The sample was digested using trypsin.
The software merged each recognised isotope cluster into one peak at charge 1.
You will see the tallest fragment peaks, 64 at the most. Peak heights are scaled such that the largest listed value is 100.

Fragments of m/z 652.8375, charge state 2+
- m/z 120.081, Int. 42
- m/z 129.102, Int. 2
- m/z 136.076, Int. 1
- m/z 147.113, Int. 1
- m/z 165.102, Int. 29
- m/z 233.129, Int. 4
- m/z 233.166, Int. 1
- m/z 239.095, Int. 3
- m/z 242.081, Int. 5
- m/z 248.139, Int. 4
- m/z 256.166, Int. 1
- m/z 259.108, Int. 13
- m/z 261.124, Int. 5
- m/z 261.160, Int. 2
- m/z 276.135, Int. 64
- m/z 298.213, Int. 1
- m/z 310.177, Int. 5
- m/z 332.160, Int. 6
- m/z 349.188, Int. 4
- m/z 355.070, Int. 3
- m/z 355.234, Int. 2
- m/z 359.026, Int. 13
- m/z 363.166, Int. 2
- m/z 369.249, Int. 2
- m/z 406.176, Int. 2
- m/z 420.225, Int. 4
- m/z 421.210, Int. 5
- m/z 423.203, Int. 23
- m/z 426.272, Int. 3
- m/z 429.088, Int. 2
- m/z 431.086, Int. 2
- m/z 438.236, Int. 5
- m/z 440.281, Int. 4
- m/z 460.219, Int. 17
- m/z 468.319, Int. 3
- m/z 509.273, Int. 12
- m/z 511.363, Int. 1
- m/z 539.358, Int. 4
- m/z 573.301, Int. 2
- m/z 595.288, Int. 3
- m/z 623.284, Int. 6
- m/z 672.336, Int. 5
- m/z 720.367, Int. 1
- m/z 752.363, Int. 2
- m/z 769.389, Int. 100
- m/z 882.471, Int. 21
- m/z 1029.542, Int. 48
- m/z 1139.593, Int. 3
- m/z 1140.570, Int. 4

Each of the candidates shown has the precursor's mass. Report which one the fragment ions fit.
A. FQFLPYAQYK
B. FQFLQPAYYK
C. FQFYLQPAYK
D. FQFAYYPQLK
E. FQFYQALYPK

Candidate A, FQFLPYAQYK. b and y ion matches: 10 for A, 7 for B, 6 for C, 5 for D and 5 for E.

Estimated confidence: 99%
Fragment assignments: 147.113 (y1), 310.177 (y2), 438.236 (y3), 509.273 (y4), 672.336 (y5), 769.389 (y6), 882.471 (y7), 1029.542 (y8), 276.135 (b2), 423.203 (b3), 129.102 (y1-18), 420.225 (y3-18), 421.210 (y3-17), 752.363 (y6-17), 259.108 (b2-17), 406.176 (b3-17), 248.139 (a2), 233.129 (PY-28 internal), 233.166 (FL-28 internal), 261.124 (PY internal), 261.160 (FL internal), 332.160 (PYA internal), 363.166 (YAQ internal), 460.219 (PYAQ internal), 623.284 (PYAQY internal), 120.081 (immonium F), 136.076 (immonium Y)